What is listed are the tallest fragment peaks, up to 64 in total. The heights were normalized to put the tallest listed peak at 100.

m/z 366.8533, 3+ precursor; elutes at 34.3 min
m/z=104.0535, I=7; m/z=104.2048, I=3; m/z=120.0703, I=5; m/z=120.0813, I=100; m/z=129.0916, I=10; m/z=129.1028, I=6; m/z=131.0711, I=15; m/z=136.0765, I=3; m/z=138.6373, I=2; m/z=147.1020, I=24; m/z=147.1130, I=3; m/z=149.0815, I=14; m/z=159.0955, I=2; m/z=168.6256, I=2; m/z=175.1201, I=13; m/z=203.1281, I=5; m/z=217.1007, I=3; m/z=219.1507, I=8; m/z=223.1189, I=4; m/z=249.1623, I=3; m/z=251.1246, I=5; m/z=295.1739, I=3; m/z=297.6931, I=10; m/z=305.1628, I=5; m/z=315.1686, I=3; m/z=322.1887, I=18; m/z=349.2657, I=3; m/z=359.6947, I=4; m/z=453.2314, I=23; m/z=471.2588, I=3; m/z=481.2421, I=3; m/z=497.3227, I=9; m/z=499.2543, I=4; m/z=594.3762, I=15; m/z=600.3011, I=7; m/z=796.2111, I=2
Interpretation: KEGPSFMFR
Estimated probability: 0.99
PTMs: none
Formula: C50H75N13O13S
Calculated monoisotopic mass: 1097.5328 Da
Mass error: +4.8 ppm
Intensity explained: 57%
Bond coverage: 5 of 8
Taxon: Saccharomyces cerevisiae
Precursor neutral mass: 1097.538 Da
Order not shown by the fragments: K1-G3, P4-S5
Ions assigned: 175.12 is y1 | 322.19 is y2 | 453.23 is y3 | 600.30 is y4 | 315.17 is b3 | 499.25 is b5 | 305.16 is y2-NH3 | 149.08 is b3-H2O 2+ | 481.24 is b5-H2O | 471.26 is a5 | 104.05 is immonium M | 120.08 is immonium F

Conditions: The sample originates from Saccharomyces cerevisiae. Sample details: material: mitochondria; genotype: wild type; method: Orbitrap Exploris 480, DDA positive mode. Digestion of the proteins employed trypsin. MS2 fragmentation method: HCD.